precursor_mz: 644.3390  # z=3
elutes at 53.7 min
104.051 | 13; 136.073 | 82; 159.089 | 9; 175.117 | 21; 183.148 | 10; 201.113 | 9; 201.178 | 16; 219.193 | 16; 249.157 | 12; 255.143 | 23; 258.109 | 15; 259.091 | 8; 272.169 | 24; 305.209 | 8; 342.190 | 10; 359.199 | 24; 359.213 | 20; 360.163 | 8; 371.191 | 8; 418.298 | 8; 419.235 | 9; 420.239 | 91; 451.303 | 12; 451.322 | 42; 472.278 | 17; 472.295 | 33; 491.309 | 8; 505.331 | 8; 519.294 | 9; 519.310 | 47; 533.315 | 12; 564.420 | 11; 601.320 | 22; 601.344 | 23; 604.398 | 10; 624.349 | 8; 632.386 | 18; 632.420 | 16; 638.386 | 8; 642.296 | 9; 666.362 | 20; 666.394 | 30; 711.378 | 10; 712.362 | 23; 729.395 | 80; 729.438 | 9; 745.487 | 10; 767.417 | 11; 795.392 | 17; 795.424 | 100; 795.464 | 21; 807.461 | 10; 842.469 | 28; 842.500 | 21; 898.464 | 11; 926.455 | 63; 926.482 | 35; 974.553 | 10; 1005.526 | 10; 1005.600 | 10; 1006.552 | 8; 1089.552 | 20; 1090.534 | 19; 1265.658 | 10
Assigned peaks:
- 104.051: imm(M)
- 136.073: imm(Y)
- 175.117: y1+
- 255.143: y2-NH3+
- 258.109: int. QE
- 272.169: y2+
- 305.209: intact tag
- 359.199: y3+
- 371.191: int. LQE
- 420.239: b1+
- 472.295: y4+
- 491.309: a2+
- 519.310: b2+
- 601.320: y5+
- 638.386: a3+
- 711.378: y6-H2O+
- 712.362: y6-NH3+
- 729.395: y6+
- 767.417: a4+
- 795.424: b4+
- 842.469: y7+
- 898.464: a5+
- 926.455: b5+
- 1005.526: y8+
Best hit: [iTRAQ8plex]-DVFEMYLQEISPR, probability 99%
Chemical formula: C80[13C]7H135N20[15N]O26S
Error: +7.2 ppm
Explained intensity: 57%
Bonds covered: 11 of 12
Measured neutral mass: 1929.995 Da
Order not shown by the fragments: F3-E4

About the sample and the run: The sample was obtained from Arachis hypogaea. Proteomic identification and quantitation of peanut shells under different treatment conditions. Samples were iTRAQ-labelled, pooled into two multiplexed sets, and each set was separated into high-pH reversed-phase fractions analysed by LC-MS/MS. Experimental condition: run type: fraction series; material: shell; extract: high-pH reversed-phase peptide fraction; itraq channels: mixed treatment conditions. enzyme=trypsin. Spectra were acquired on TripleTOF 5600.